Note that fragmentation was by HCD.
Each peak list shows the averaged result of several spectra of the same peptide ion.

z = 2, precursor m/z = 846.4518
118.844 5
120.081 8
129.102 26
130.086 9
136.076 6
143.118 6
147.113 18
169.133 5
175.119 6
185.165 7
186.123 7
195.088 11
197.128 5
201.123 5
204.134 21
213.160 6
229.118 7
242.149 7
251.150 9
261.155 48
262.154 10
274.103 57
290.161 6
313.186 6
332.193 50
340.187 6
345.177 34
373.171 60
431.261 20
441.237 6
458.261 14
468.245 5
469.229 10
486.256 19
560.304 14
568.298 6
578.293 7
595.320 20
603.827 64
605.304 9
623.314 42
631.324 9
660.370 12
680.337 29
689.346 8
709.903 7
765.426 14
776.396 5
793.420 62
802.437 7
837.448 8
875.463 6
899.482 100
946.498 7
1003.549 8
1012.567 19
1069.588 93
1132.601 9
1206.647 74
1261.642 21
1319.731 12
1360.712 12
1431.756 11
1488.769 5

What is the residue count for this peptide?
Residue count: 17.

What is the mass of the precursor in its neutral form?
The m/z less the proton mass (1.00728), all multiplied by 2, is 1690.889 Da.

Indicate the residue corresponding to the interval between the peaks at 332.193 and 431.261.
The gap is 99.068, which matches valine (V), residue mass 99.068.

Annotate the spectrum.
147.113 = y1 | 204.134 = y2 | 261.155 = y3 | 332.193 = y4 | 431.261 = y5 | 560.304 = y6 | 689.346 = y7 | 802.437 = y8 | 899.482 = y9 | 1012.567 = y10 | 1069.588 = y11 | 1206.647 = y12 | 603.827 = y12(2+) | 1319.731 = y13 | 660.370 = y13(2+) | 709.903 = y14(2+) | 274.103 = b3 | 373.171 = b4 | 486.256 = b5 | 623.314 = b6 | 680.337 = b7 | 793.420 = b8 | 1003.549 = b10 | 1132.601 = b11 | 1261.642 = b12 | 631.324 = b12(2+) | 1360.712 = b13 | 1431.756 = b14 | 1488.769 = b15 | 129.102 = y1-H2O | 130.086 = y1-NH3 | 186.123 = y2-H2O | 441.237 = y9-H2O(2+) | 595.320 = y12-NH3(2+) | 468.245 = b5-H2O | 605.304 = b6-H2O | 345.177 = a4 | 458.261 = a5 | 765.426 = a8 | 837.448 = p-H2O(2+) | 185.165 = internal-VI-CO | 195.088 = internal-HG | 201.123 = internal-EV-CO | 213.160 = internal-VI | 229.118 = internal-EV | 251.150 = internal-IH | 340.187 = internal-PLE | 469.229 = internal-PLEE | 568.298 = internal-PLEEV | 262.154 = y3+i

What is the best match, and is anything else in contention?
1. TGDVIHGLPLEEVAGGK (prob. 0.99)

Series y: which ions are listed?
y1, y2, y3, y4, y5, y6, y7, y8, y9, y10, y11, y12, y13 and y14.

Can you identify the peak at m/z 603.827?
You are looking at y12(2+) at m/z 603.827, which corresponds to the last 12 residues (HGLPLEEVAGGK), charge 2+.

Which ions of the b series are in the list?
b3, b4, b5, b6, b7, b8, b10, b11, b12, b13, b14 and b15.

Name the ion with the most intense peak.
The annotation at m/z 899.482 is y9, which stands for the last 9 residues (PLEEVAGGK), charge 1+.